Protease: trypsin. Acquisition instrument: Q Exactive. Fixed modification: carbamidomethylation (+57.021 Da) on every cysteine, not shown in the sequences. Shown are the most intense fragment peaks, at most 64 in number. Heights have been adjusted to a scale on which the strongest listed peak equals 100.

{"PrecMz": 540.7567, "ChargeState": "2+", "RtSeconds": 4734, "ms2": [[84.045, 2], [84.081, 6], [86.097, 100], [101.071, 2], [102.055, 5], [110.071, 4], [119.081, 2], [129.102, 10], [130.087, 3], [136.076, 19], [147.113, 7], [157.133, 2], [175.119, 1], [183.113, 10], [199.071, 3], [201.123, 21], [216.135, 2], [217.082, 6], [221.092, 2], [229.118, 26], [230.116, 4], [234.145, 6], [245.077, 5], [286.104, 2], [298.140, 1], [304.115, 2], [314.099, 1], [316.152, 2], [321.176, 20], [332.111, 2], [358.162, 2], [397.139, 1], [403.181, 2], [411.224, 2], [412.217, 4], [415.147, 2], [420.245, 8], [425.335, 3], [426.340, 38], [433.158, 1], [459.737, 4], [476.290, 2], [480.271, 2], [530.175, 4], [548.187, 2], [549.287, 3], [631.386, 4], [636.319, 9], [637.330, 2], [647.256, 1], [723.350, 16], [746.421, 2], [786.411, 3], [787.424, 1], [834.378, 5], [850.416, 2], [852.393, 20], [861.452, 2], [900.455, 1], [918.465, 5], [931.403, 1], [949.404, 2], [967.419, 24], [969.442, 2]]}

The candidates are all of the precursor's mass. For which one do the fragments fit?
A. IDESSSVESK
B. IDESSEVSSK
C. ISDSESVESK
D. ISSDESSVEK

Answer: B
b and y ions that find a matching peak: 9 for A, 11 for B, 7 for C and 5 for D.

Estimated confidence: 99%
Ion assignments: Imm-L/I 86.10, b2 229.12, y9 967.42, a2 201.12, y8 852.39, y3 321.18, y7 723.35, y1-H2O 129.10, y6 636.32, y4 420.25, y1 147.11, Imm-K-NH3 84.08, y2 234.15, int ES 217.08, int DE 245.08, y8-H2O 834.38, Imm-E 102.06, y1-NH3 130.09, int ES-H2O 199.07, y5 549.29, int SSEV 403.18, Imm-E-H2O 84.05, y9-H2O 949.40, y2-H2O 216.14, int ESS-H2O 286.10, int ESS 304.12, int DES 332.11, int SEV 316.15, b3 358.16, int DES-H2O 314.10, int ESSE 433.16, int SEV-H2O 298.14